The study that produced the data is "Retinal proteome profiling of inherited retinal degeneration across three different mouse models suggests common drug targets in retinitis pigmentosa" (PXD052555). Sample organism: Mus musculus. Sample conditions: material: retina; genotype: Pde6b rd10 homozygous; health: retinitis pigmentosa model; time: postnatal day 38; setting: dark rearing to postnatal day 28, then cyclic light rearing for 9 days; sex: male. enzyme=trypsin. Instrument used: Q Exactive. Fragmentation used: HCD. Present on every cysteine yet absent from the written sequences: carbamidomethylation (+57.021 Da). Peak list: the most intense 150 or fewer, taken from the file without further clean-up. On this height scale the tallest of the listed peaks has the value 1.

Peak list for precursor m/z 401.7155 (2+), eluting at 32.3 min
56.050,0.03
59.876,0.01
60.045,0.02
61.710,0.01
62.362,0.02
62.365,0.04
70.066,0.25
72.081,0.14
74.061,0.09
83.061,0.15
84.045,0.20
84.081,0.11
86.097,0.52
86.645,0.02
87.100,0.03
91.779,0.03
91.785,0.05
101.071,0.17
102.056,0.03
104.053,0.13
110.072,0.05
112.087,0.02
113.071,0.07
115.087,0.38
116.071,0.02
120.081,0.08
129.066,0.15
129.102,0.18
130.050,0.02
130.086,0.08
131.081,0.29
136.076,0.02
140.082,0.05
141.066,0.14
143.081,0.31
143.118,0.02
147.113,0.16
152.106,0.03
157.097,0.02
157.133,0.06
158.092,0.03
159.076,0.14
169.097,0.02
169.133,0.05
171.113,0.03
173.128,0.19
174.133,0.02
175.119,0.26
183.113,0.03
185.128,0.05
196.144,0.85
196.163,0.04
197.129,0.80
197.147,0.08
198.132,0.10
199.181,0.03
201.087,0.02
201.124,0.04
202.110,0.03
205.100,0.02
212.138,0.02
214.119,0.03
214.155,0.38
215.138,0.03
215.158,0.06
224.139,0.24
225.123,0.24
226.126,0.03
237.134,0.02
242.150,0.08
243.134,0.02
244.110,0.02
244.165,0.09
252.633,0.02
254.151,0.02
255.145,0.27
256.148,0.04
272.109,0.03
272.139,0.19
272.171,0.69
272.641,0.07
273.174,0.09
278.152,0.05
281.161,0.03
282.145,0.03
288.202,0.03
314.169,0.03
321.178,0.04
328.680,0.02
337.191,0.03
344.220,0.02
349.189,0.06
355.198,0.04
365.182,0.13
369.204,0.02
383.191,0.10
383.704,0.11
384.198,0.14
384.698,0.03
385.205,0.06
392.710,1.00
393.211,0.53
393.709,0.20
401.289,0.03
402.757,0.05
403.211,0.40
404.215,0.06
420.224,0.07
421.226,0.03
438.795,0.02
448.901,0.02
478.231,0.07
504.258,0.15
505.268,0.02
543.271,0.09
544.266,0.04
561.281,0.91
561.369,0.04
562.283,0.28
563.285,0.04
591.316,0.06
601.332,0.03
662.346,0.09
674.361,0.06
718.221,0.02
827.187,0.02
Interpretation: QLGTMPR, almost certain
PTMs: none | Formula: C33H59N11O10S | Protein: Glial fibrillary acidic protein (Gfap, P03995) | Taxon: Mus musculus | Observed mass: 801.416 Da | Residues the ladder does not order: T4-M5
Identified fragments:
immonium P: 70.066
immonium T: 74.061
immonium Q-NH3: 84.045
immonium L/I: 86.097
immonium L/I isotope: 87.100
a1+: 101.071
immonium M: 104.053
immonium R-NH3: 112.087
int GT-CO: 131.081
int GT-H2O: 141.066
int LG-CO: 143.118
y1-NH3+: 158.092
int GT: 159.076
int LG: 171.113
y1+: 175.119
a2+: 214.155
a2+ isotope: 215.158
b2-H2O+: 224.139
b2-NH3+: 225.123
b2-NH3+ isotope: 226.126
b2+: 242.150
y4++: 252.633
y2-NH3+: 255.145
y2-NH3+ isotope: 256.148
y5-H2O++: 272.139
y2+: 272.171
y5-H2O++ isotope: 272.641
y2+ isotope: 273.174
b3-H2O+: 281.161
b3-NH3+: 282.145
y6-H2O++: 328.680
b4-NH3+: 383.191
parent-H2O++: 392.710
parent-H2O++ isotope: 393.211
parent-H2O++ 2nd isotope: 393.709
y4+: 504.258
y5-H2O+: 543.271
y5+: 561.281
y5+ isotope: 562.283
y5+ 2nd isotope: 563.285
y6+: 674.361